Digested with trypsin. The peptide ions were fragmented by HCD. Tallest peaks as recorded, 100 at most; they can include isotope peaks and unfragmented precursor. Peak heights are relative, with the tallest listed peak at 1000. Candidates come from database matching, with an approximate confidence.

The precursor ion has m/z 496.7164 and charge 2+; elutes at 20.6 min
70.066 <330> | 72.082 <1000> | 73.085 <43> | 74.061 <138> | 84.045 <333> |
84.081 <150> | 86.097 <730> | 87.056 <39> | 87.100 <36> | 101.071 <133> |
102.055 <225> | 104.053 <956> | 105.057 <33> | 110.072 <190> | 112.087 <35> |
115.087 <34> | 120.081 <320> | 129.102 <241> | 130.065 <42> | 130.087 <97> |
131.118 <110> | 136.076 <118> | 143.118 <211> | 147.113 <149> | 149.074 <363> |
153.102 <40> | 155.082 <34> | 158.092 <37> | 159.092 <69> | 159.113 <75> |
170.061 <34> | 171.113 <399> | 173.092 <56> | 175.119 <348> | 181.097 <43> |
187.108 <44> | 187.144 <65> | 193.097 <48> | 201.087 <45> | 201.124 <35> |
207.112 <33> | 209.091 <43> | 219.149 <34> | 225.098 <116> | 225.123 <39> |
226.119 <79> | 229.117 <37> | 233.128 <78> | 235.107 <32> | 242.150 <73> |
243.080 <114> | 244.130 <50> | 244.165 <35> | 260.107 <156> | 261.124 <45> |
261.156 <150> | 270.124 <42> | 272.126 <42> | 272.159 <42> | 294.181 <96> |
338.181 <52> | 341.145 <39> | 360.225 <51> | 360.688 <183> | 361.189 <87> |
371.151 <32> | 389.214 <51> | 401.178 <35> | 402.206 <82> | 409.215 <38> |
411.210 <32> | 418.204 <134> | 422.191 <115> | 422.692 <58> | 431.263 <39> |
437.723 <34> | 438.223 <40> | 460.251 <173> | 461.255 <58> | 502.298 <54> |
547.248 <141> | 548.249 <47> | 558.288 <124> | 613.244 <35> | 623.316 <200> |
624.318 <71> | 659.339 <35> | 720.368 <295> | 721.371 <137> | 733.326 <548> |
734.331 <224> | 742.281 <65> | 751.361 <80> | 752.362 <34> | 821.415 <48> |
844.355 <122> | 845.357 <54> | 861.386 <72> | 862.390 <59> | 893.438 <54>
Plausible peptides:
#1 MQWENER (prob. 0.99)
PTMs: none | Monoisotopic mass: 991.4182 Da | Mass error: +0.1 ppm | Matched intensity: 32% | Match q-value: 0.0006 | Order not fixed by the main ion series: N5-E6
Fragment annotation:
ion	m/z
Imm-E-H2O	84.05
Imm-N	87.06
Imm-Q	101.07
Imm-E	102.06
Imm-M	104.05
Imm-M isotope	105.06
Imm-R-NH3	112.09
y1-NH3	158.09
Imm-W	159.09
y1	175.12
b2-NH3	243.08
b2	260.11
y3-NH3	401.18
y3	418.20
y6-H2O++	422.19
y6-H2O++ isotope	422.69
y4	547.25
y4 isotope	548.25
y5	733.33
y5 isotope	734.33
y6-NH3	844.36
y6-NH3 isotope	845.36
y6	861.39
y6 isotope	862.39